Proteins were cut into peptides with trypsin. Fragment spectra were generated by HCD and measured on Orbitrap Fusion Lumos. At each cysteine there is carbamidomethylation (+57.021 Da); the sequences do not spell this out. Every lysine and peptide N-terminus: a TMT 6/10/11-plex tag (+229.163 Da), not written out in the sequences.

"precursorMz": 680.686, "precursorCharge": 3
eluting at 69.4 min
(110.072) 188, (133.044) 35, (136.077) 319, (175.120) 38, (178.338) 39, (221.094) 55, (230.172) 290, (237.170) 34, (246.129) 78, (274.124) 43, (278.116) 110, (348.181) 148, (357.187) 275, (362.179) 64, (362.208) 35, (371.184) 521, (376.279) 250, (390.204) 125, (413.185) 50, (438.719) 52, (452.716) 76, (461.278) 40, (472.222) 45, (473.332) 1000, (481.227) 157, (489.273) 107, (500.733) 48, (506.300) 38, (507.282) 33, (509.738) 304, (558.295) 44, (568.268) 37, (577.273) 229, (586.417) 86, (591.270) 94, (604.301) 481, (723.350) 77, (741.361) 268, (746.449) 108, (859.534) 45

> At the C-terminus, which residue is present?
The residue is lysine (K).

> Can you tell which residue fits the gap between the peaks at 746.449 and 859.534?
The separation is 113.085, consistent with leucine or isoleucine (L/I) at residue mass 113.084.

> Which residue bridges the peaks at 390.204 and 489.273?
The step is 99.069; valine (V) has residue mass 99.068 and matches it.

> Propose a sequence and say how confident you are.
CVN(+0.98)HYGGYLCLPK 99%

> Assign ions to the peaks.
110.072 → H immonium
133.044 → C(cam) immonium
136.077 → Y immonium
221.094 → int. YG
230.172 → cleaved tag
237.170 → y2++
246.129 → int. LC-CO
274.124 → int. LC
278.116 → int. YGG
362.179 → b4-H2O++
362.208 → a1
371.184 → b4++
376.279 → y1
390.204 → b1
452.716 → b5++
461.278 → a2
472.222 → b6-H2O++
473.332 → y2
481.227 → b6++
489.273 → b2
500.733 → b7-H2O++
509.738 → b7++
586.417 → y3
591.270 → b8++
604.301 → b3
723.350 → b4-H2O
741.361 → b4
746.449 → y4
859.534 → y5

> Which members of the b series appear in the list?
b1, b2, b3, b4, b5, b6, b7 and b8.

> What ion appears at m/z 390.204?
m/z: 390.204 | Ion: b1 | Description: the first residue (C), charge 1+

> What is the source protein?
EGF-containing fibulin-like extracellular matrix protein 1 (EFEMP1, Q12805, Homo sapiens), residues 61 to 73 (other genes whose proteins hold it: 1).

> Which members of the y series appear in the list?
y1, y2, y3, y4 and y5.